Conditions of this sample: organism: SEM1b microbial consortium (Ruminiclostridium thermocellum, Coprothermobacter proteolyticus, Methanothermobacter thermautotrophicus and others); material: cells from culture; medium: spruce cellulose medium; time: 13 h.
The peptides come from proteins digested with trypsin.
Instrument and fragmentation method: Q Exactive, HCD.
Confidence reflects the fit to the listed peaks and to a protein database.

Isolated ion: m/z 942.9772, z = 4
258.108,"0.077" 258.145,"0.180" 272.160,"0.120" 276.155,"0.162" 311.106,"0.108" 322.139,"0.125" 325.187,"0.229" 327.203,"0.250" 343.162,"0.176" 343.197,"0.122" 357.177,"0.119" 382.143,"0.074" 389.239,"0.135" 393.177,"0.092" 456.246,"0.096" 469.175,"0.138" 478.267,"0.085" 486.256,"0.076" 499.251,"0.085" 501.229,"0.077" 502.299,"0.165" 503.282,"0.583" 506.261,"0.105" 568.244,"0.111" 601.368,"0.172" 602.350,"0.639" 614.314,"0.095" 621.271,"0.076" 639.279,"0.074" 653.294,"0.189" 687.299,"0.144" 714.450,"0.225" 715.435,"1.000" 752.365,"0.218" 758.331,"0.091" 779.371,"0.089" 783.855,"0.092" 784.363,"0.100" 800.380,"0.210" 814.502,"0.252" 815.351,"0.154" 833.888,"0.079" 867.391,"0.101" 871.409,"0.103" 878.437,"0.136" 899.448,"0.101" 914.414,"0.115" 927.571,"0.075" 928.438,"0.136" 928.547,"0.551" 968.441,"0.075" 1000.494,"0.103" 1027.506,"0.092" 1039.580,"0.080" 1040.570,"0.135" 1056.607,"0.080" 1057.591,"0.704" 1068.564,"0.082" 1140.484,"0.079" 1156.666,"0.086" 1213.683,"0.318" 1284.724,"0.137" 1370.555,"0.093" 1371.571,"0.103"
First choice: AISAYMVDTGDTELTVLKSGAEGSSEVENVIVNLQ[Deamidated]K (confidence 0.90)
Molecular formula: C161H266N40O61S; Calculated monoisotopic mass: 3767.8663 Da; Intensity explained: 57%; Backbone bonds with an ion: 12 of 35; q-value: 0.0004; From protein: Prepilin-type N-terminal cleavage/methylation domain-containing protein (Cthe_1104, A3DEF7); Measured neutral mass: 3767.880 Da; Residues the ladder does not order: A1-S3, M6-E26, Q35-K36
Peak annotations:
- y6, 715.435
- y9, 1057.591
- y5, 602.350
- y4, 503.282
- y8, 928.547
- y7, 814.502
- internal NVI, 327.203
- b4-H2O, 325.187
- y2-H2O, 258.145
- internal VEN, 343.162
- y2, 276.155
- y17-H2O++, 878.437
- y3, 389.239
- y9-NH3, 1040.570
- internal SAY, 322.139
- b4, 343.197
- b3, 272.160
- internal NLQ[Deamidated], 357.177
- b5, 506.261
- internal ENVI, 456.246
- y10, 1156.666
- a5, 478.267
- y9-H2O, 1039.580
- internal GAE, 258.108
- y4-NH3, 486.256